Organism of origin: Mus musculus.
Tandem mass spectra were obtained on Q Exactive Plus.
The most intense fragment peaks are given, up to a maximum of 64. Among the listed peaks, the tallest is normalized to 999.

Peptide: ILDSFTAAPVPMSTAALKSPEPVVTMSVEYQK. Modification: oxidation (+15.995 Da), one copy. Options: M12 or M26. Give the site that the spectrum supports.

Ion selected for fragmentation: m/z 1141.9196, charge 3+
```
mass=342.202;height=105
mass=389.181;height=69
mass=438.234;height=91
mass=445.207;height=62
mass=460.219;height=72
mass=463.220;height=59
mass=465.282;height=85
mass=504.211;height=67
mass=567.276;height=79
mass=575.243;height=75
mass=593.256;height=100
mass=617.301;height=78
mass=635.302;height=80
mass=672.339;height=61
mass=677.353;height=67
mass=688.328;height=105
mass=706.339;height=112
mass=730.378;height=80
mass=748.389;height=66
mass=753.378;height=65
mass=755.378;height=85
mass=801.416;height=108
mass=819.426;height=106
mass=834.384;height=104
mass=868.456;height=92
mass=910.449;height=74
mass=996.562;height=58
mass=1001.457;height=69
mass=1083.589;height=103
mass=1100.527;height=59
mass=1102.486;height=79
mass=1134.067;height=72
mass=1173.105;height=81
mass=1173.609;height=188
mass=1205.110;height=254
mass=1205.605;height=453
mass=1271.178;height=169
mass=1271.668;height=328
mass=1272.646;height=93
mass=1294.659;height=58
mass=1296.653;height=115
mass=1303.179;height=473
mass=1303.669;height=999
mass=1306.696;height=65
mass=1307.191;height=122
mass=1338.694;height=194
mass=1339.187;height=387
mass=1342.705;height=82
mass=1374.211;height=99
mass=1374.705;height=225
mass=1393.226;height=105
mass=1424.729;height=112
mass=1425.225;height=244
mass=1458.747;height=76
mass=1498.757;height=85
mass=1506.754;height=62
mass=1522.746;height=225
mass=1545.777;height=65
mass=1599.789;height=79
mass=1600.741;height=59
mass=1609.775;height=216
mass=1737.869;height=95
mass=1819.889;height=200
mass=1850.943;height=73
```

A modification at M26 accounts for y11 at 1296.653, y13 at 1522.746 and y14 at 1609.775, whereas one at M12 does not. Modified at M26: ILDSFTAAPVPMSTAALKSPEPVVTM(ox)SVEYQK.

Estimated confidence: 0.99
Interpreted peaks: {"438.234": "y3", "567.276": "y4", "753.378": "y6", "1001.457": "y8", "1100.527": "y9", "1296.653": "y11", "1522.746": "y13", "1609.775": "y14", "1737.869": "y15", "1850.943": "y16", "1205.110": "y22^2+", "1303.179": "y24^2+", "1338.694": "y25^2+", "1374.211": "y26^2+", "1424.729": "y27^2+", "342.202": "b3", "677.353": "b6", "748.389": "b7", "819.426": "b8", "1458.747": "y13-CH4SO", "1545.777": "y14-CH4SO", "1173.105": "y22-CH4SO^2+", "1271.178": "y24-CH4SO^2+", "1294.659": "y24-NH3^2+", "1306.696": "y25-CH4SO^2+", "730.378": "b7-H2O", "801.416": "b8-H2O", "463.220": "internal LDSF", "1173.609": "y22-CH4SO^2+ 13C", "1205.605": "y22^2+ 13C", "1271.668": "y24-CH4SO^2+ 13C", "1303.669": "y24^2+ 13C", "1307.191": "y25-CH4SO^2+ 13C", "1339.187": "y25^2+ 13C", "1374.705": "y26^2+ 13C", "1425.225": "y27^2+ 13C"}